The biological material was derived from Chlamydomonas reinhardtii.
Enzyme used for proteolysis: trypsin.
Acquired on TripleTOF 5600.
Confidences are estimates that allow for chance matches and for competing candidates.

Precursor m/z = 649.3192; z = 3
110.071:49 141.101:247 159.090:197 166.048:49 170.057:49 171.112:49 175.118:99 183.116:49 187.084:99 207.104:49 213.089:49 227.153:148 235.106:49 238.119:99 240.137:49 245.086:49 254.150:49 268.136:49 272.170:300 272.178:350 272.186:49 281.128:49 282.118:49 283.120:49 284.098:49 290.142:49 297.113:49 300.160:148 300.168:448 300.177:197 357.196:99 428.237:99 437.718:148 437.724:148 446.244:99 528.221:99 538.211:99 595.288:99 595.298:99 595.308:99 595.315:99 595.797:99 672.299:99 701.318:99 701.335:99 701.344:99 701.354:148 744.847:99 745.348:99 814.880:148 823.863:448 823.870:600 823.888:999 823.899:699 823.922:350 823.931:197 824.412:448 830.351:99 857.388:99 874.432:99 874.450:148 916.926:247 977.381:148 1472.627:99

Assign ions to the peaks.
159.090	imm(W)
175.118	y1
272.178	a2
290.142	y2
300.168	b2
357.196	b3
428.237	y3-H2O
437.724	y7++
446.244	y3
595.298	y10++
595.797	y10++ isotope
672.299	y5-H2O
701.335	y12++
744.847	y13++
745.348	y13++ isotope
814.880	y15-H2O++
823.888	y15++
874.432	y7
916.926	y16++

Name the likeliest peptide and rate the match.
IWGTSPDSIDIAEDRDR, very strong

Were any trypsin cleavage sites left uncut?
1 skipped, after R15.